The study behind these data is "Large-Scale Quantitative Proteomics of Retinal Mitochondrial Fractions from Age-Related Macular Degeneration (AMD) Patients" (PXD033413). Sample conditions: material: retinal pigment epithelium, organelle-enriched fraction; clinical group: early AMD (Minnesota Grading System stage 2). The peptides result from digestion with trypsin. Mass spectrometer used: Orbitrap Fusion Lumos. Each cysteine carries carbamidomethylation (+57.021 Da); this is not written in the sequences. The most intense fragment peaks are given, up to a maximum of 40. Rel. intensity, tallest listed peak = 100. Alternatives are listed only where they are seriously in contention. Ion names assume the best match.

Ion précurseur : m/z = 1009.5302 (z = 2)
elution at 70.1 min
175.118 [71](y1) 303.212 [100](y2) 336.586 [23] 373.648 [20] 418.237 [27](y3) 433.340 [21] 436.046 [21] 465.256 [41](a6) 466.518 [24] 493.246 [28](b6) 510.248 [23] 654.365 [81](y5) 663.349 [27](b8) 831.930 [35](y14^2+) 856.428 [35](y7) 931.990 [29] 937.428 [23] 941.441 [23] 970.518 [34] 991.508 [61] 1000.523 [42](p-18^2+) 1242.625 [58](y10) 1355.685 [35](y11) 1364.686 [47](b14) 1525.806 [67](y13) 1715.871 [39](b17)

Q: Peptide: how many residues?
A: 19 amino acid residues.

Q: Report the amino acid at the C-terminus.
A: The residue is arginine (R).

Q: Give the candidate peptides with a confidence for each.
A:
1. GVAGAHGLLCLLSDHVDKR: 0.99

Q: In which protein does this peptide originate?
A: Glyoxylate reductase/hydroxypyruvate reductase (GRHPR, Q9UBQ7), residues 48 to 66.